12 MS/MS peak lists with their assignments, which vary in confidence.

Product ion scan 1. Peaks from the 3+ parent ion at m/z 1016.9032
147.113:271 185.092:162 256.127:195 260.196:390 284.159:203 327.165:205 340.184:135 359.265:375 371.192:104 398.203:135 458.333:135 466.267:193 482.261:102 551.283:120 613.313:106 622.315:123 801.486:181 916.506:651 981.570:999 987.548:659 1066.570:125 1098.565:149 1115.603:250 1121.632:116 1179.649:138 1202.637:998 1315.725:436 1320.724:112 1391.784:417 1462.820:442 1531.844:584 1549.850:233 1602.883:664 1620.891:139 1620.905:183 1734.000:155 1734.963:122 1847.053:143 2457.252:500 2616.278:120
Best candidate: SPVSIEVLRPLEAASAILSQADSQQVVLK
Estimated probability: 0.99
Marked peaks:
- y1, 147.113
- b2, 185.092
- y2, 260.196
- b3, 284.159
- internal PLE, 340.184
- y3, 359.265
- b4, 371.192
- y4, 458.333
- b5-H2O, 466.267
- internal PLEAA, 482.261
- b6, 613.313
- y7, 801.486
- y8, 916.506
- b9, 981.570
- y9, 987.548
- y10-NH3, 1098.565
- y10, 1115.603
- y11, 1202.637
- y12, 1315.725
- b13, 1391.784
- b14, 1462.820
- b15-H2O, 1531.844
- b15, 1549.850
- b16-H2O, 1602.883
- b16, 1620.891
- b18, 1847.053

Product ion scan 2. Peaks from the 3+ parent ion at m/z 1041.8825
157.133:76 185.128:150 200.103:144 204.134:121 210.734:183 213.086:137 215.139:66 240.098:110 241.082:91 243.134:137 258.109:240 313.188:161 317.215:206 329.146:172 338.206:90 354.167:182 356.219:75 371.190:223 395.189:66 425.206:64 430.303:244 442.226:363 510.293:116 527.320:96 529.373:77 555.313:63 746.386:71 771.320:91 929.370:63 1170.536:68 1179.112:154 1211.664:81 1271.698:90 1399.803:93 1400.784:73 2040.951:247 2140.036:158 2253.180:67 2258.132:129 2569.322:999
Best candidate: LAQELPDVTNEDSALQKELEELEVILGK
Estimated probability: 0.90
Marked peaks:
- a2, 157.133
- b2, 185.128
- internal AQ, 200.103
- y2, 204.134
- internal PD, 213.086
- internal EL-CO, 215.139
- internal QE-H2O, 240.098
- internal EL, 243.134
- internal QE, 258.109
- b3, 313.188
- y3, 317.215
- internal AQE, 329.146
- internal QEL, 371.190
- b4-NH3, 425.206
- y4, 430.303
- b4, 442.226
- a5, 527.320
- y5, 529.373
- b5, 555.313
- y21++, 1179.112
- y11, 1271.698
- y12, 1399.803
- y20, 2258.132
- y23, 2569.322

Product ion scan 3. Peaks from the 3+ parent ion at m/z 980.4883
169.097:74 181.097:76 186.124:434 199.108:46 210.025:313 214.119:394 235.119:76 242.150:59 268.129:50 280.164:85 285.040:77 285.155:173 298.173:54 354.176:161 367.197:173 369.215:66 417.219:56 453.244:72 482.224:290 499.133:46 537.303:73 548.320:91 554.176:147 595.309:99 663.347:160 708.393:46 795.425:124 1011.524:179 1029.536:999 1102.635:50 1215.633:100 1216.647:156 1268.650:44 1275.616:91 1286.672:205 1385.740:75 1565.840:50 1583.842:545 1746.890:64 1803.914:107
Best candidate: EIQEALSQLEEPALISC[Carbamidomethyl]AGSTDHLLSK
Estimated probability: 0.60
Marked peaks:
- b4-H2O, 482.224
- y7-H2O, 795.425
- y10-NH3, 1011.524
- y12, 1275.616

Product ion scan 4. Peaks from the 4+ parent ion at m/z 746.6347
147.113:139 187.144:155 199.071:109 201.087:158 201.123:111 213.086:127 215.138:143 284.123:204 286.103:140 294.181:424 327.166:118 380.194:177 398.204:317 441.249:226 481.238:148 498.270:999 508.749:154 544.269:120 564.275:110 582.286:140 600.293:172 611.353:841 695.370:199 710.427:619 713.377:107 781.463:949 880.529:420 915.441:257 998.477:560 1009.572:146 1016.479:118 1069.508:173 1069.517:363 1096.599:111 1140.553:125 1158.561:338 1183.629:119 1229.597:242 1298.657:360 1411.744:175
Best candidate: TGPAATTLSDTAAAETLIDSSEVAVIGFFK
Estimated probability: 0.99
Marked peaks:
- y1, 147.113
- internal TL-CO, 187.144
- internal AE, 201.087
- internal LS, 201.123
- internal TL, 215.138
- y2, 294.181
- b4, 327.166
- b5-H2O, 380.194
- b5, 398.204
- y3, 441.249
- b6-H2O, 481.238
- y4, 498.270
- b7-H2O, 582.286
- b7, 600.293
- y5, 611.353
- b8-H2O, 695.370
- y6, 710.427
- b8, 713.377
- y7, 781.463
- y8, 880.529
- b10, 915.441
- b11-H2O, 998.477
- y9, 1009.572
- b11, 1016.479
- b12-H2O, 1069.517
- y10, 1096.599
- b13-H2O, 1140.553
- b13, 1158.561
- y11, 1183.629
- b14, 1229.597
- y12, 1298.657
- y13, 1411.744

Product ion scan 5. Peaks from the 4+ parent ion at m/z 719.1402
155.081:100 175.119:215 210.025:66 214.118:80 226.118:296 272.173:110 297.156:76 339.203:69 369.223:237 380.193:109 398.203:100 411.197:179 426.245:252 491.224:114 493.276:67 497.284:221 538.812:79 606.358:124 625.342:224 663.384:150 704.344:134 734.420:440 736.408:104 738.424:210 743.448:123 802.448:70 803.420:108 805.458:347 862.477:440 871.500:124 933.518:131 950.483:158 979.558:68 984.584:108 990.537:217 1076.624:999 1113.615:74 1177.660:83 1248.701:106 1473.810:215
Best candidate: HELLLGAAGAGPGAGQPQATPGALLQAGPPR
Estimated probability: 0.99
Marked peaks:
- internal GP, 155.081
- y1, 175.119
- internal QP, 226.118
- y2, 272.173
- internal PQA, 297.156
- internal PGAL, 339.203
- y3, 369.223
- b3, 380.193
- internal PQAT, 398.203
- internal GQPQ, 411.197
- y4, 426.245
- b4, 493.276
- y5, 497.284
- y11++, 538.812
- b5, 606.358
- y6, 625.342
- b6, 663.384
- b7, 734.420
- y7, 738.424
- b8, 805.458
- b9, 862.477
- b10, 933.518
- y10, 979.558
- b11, 990.537
- y11, 1076.624
- y12, 1177.660
- y13, 1248.701
- y15, 1473.810

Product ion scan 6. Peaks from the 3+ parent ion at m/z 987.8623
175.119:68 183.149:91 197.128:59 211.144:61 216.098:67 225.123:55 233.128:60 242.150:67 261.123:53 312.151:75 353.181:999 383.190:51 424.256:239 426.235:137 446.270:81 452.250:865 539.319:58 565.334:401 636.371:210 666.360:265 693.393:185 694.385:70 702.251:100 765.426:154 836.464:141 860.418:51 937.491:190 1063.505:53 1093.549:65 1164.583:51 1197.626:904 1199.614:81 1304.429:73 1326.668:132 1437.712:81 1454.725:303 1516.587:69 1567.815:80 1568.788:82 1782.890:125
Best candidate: [Gln->pyro-Glu]-QLQVLAGIYPISQIQEPYTAVGYLASR
Estimated probability: 0.99
Marked peaks:
- y1, 175.119
- internal PI-CO, 183.149
- a2, 197.128
- internal PI, 211.144
- internal SQ, 216.098
- b2, 225.123
- internal YP-CO, 233.128
- internal LQ, 242.150
- internal YP, 261.123
- b3, 353.181
- a4, 424.256
- internal PISQ, 426.235
- y4, 446.270
- b4, 452.250
- internal PISQI, 539.319
- b5, 565.334
- b6, 636.371
- y6, 666.360
- b7, 693.393
- y7, 765.426
- y8, 836.464
- y11, 1197.626
- y12, 1326.668
- y13-NH3, 1437.712
- y13, 1454.725
- y14, 1567.815
- y16, 1782.890

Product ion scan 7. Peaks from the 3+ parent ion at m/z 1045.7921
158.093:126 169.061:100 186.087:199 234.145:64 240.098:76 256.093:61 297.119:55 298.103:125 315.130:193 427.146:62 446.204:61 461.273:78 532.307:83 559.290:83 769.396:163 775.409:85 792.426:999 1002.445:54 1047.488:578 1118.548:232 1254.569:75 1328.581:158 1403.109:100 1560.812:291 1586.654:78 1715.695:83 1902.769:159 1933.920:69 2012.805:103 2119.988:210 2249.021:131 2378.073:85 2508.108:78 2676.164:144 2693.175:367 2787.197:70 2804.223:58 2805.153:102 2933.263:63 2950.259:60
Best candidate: NAEQGEEEEGEEEDGRTKPNDPYANLSK
Estimated probability: 0.90
Marked peaks:
- a2, 158.093
- b2-NH3, 169.061
- b2, 186.087
- y2, 234.145
- b3-H2O, 297.119
- b3-NH3, 298.103
- b3, 315.130
- internal PYAN, 446.204
- y4, 461.273
- y5, 532.307
- internal PYANL, 559.290
- y7, 792.426
- y10, 1118.548
- y14, 1560.812
- y17, 1933.920
- y19, 2119.988
- y20, 2249.021
- y21, 2378.073
- y24-NH3, 2676.164
- y24, 2693.175
- y25-NH3, 2804.223
- y26-NH3, 2933.263
- y26, 2950.259

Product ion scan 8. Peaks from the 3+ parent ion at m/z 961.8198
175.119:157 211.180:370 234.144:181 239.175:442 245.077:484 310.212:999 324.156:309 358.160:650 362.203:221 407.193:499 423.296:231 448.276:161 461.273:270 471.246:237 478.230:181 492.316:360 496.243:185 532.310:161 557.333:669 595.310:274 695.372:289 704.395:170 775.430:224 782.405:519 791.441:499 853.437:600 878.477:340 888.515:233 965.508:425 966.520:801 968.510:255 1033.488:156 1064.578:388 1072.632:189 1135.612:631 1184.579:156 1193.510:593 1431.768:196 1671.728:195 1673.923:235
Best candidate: ANLTSAIETLC[Carbamidomethyl]SVDSSVAVSSGGELFLR
Estimated probability: 0.60
Marked peaks:
- y1, 175.119
- b8-H2O, 782.405
- y7, 791.441
- y8, 878.477
- y9, 965.508
- y10, 1064.578
- y11, 1135.612

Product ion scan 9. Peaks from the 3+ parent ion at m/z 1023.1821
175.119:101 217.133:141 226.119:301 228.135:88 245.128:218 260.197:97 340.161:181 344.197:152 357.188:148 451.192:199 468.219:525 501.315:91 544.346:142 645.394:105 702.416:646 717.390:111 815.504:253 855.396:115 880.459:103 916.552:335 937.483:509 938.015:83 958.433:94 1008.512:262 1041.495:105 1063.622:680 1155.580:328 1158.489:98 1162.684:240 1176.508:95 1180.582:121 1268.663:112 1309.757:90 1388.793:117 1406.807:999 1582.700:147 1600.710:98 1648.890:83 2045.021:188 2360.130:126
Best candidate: LEDGTEFDSSLPQNQPFVFTLGTGQVIK
Estimated probability: 0.90
Marked peaks:
- internal PF-CO, 217.133
- internal PQ, 226.119
- internal QV, 228.135
- internal PF, 245.128
- y2, 260.197
- internal PQN, 340.161
- internal PFV, 344.197
- internal PQNQ, 468.219
- y5, 544.346
- y6, 645.394
- y7, 702.416
- y8, 815.504
- y9, 916.552
- y10, 1063.622
- y11, 1162.684
- b11-H2O, 1176.508
- y12, 1309.757
- y13-H2O, 1388.793
- y13, 1406.807

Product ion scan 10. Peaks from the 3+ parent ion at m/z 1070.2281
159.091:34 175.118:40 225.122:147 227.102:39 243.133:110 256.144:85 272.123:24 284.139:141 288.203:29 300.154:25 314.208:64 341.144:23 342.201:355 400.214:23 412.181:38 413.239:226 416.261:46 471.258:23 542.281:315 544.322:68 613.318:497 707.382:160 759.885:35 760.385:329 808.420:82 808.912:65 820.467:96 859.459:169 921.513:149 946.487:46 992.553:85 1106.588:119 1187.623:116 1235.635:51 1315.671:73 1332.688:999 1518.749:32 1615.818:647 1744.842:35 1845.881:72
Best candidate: QTTSHYLIGSVETTVEGNALPGKLPETPLR
Estimated probability: 0.60
Marked peaks:
- y1, 175.118
- y2, 288.203
- y7++, 413.239
- b14++, 759.885
- b11, 1187.623
- b14, 1518.749

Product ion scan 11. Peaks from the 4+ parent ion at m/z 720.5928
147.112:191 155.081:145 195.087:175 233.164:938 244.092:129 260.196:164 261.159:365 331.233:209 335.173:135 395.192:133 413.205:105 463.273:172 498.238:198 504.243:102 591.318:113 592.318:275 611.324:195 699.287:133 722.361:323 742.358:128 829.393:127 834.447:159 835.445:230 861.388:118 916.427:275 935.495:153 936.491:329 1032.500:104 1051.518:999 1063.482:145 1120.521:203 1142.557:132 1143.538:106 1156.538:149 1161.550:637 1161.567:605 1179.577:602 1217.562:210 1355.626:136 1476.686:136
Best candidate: AIYNHDFKPSYGTPAPGFSSMLYGMK
Estimated probability: 0.90
Marked peaks:
- y1, 147.112
- y3, 335.173
- y4, 498.238
- y5, 611.324
- y6, 742.358
- y7, 829.393
- b7, 861.388
- y8, 916.427
- y9, 1063.482
- y10, 1120.521
- b10-NH3, 1156.538
- y11, 1217.562
- b13-H2O, 1476.686

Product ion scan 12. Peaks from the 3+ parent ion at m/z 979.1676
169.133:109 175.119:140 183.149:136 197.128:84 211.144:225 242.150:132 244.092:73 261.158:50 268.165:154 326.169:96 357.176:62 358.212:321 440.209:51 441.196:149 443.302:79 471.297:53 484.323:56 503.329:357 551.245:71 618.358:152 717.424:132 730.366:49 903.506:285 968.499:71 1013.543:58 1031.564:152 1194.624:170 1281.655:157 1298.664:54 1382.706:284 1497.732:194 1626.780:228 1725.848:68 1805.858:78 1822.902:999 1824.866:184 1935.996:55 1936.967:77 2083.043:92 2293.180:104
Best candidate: ATLQDNPLFLPVEDTSYQWVDSLKR
Estimated probability: 0.99
Marked peaks:
- internal PV-CO, 169.133
- y1, 175.119
- internal PL-CO, 183.149
- internal PV, 197.128
- internal PL, 211.144
- internal LQ, 242.150
- internal QD, 244.092
- internal LF, 261.158
- b3-H2O, 268.165
- internal PVE, 326.169
- internal LQD, 357.176
- internal PLF, 358.212
- internal PVED, 441.196
- internal PLFL, 471.297
- y4, 503.329
- y5, 618.358
- y6, 717.424
- y7, 903.506
- y16++, 968.499
- y8-H2O, 1013.543
- y8, 1031.564
- y9, 1194.624
- y10, 1281.655
- y11, 1382.706
- y12, 1497.732
- y13, 1626.780
- y14, 1725.848
- y15-NH3, 1805.858
- y15, 1822.902
- y16, 1935.996
- y17, 2083.043
- y19, 2293.180

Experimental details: Sample organism: Cricetulus griseus. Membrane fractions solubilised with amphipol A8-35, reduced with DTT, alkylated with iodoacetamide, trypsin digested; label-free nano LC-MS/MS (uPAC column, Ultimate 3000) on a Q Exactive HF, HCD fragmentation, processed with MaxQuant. The digestion used trypsin. Tandem mass spectra were obtained on Q Exactive HF. Fragments with a clear isotope pattern were recalculated as singly charged ions.